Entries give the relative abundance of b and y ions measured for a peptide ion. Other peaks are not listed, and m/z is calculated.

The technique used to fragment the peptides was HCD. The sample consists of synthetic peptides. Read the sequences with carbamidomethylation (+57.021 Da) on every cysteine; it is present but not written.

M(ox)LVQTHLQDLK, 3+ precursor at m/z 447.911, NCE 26
147.113	21	y1
260.197	100	y2
261.127	14	b2
308.687	1	y5++
360.195	10	b3
363.684	2	b6++
375.224	3	y3
377.216	4	y6++
420.226	4	b7++
427.740	10	y7++
484.255	3	b8++
488.254	1	b4
491.769	12	y8++
503.282	6	y4
541.304	54	y9++
541.769	9	b9++
597.846	13	y10++
616.366	11	y5
726.360	1	b6
753.425	4	y6
839.444	1	b7
854.473	10	y7
982.532	2	y8
1082.530	1	b9

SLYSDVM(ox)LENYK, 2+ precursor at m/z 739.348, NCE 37
147.113	38	y1
201.123	100	b2
310.176	52	y2
364.187	15	b3
407.194	27	y6++
424.219	96	y3
553.262	65	y4
566.246	3	b5
666.346	60	y5
813.381	42	y6
912.450	23	y7
1027.476	19	y8
1114.509	31	y9
1277.572	8	y10

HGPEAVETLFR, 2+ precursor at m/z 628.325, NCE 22
175.119	3	y1
195.088	82	b2
421.183	9	b4
492.220	8	b5
531.285	14	y9++
536.319	14	y4
559.796	47	y10++
591.289	9	b6
665.362	16	y5
720.331	4	b7
764.430	18	y6
835.467	16	y7
1061.563	100	y9
1081.531	5	b10
1118.584	90	y10

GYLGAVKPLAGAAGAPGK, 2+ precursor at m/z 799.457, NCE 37
147.113	15	y1
204.134	30	y2
221.092	15	b2
301.187	100	y3
334.176	8	b3
372.224	7	y4
391.198	9	b4
429.246	8	y5
455.261	1	y11++
462.235	17	b5
500.283	7	y6
514.300	1	b11++
519.309	3	y12++
549.819	1	b12++
561.303	6	b6
571.320	2	y7
628.341	7	y8
632.872	1	y15++
689.398	3	b7
689.414	3	y16++
699.378	8	y9
786.451	2	b8
812.462	3	y10
899.535	1	b9
909.515	30	y11
970.572	2	b10
1027.594	2	b11
1037.610	11	y12
1098.631	2	b12
1136.679	3	y13
1169.668	1	b13
1226.689	1	b14
1264.737	3	y15
1297.726	5	b15

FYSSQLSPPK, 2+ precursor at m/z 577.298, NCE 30
147.113	3	y1
244.166	9	y2
311.139	20	b2
341.218	71	y3
378.716	1	y7++
398.171	3	b3
428.250	16	y4
503.764	1	y9++
541.334	6	y5
613.262	1	b5
669.393	5	y6
726.346	1	b6
756.425	14	y7
813.378	1	b7
843.457	100	y8
1006.520	16	y9